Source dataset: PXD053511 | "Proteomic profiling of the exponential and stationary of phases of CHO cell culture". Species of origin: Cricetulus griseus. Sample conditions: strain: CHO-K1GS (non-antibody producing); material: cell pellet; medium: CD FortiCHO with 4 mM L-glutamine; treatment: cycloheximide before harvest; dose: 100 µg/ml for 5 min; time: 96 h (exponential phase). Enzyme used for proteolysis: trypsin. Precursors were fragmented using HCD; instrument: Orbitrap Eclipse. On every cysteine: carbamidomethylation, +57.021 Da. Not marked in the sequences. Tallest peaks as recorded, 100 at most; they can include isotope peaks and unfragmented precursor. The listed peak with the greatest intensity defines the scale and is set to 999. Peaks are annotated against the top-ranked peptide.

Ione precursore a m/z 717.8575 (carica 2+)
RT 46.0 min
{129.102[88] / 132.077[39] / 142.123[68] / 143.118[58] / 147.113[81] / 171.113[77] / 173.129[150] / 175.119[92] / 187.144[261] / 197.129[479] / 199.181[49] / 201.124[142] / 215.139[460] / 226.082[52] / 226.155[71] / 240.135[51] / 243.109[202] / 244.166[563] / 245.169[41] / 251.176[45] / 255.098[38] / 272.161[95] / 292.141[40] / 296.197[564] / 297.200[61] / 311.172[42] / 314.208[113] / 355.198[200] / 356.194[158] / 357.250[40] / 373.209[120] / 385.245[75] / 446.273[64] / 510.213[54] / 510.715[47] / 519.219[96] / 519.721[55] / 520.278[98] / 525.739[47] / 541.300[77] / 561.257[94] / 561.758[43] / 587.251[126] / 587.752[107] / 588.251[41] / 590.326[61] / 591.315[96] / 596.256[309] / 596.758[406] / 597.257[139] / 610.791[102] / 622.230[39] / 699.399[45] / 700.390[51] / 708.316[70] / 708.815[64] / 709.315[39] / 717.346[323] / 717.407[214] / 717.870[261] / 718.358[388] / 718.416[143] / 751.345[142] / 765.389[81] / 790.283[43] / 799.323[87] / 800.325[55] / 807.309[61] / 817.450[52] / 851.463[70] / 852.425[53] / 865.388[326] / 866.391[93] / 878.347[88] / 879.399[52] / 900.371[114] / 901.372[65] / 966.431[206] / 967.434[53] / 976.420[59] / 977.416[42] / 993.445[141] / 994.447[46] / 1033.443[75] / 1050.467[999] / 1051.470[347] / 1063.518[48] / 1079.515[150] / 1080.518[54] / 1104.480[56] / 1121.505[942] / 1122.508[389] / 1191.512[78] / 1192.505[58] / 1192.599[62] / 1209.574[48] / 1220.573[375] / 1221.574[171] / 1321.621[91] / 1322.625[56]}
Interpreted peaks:
- 147.113: y1 +K
- 244.166: y2 +P
- 373.209: y3 +E
- 520.278: y4 +F
- 591.315: y5 +A
- 751.345: y6 +C
- 865.388: y7 +N
- 993.445: y8 +Q
- 1050.467: y9 +G
- 525.739: y9²⁺
- 1121.505: y10 +A
- 561.257: y10²⁺
- 1220.573: y11 +V
- 610.791: y11²⁺
- 1321.621: y12 +T
- 215.139: b2 +IT
- 314.208: b3 +V
- 385.245: b4 +A
- 129.102: y1-H2O
- 226.155: y2-H2O
- 355.198: y3-H2O
- 976.420: y8-NH3
- 1033.443: y9-NH3
- 1104.480: y10-NH3
- 197.129: b2-H2O
- 296.197: b3-H2O
- 187.144: a2
- 357.250: a4
- 143.118: VA-CO internal
- 171.113: VA internal
- 173.129: TV-CO internal
- 201.124: TV internal
- 243.109: QN internal
- 272.161: TVA internal
- 356.194: VAGQ internal
- 245.169: y2 13C
- 297.200: b3-H2O 13C
- 561.758: y10²⁺ 13C
- 866.391: y7 13C
- 977.416: y8-NH3 13C
- 994.447: y8 13C
- 1051.470: y9 13C
- 1122.508: y10 13C
- 1221.574: y11 13C
- 1322.625: y12 13C
Proposed peptides: {"ITVAGQNCAFEPK": "99%"}
Chemical formula: C62H99N17O20S
Calculated monoisotopic mass: 1433.6973 Da
Error: +2.2 ppm
Matched intensity: 63%
Bond coverage: 12 of 12
Measured neutral mass: 1433.700 Da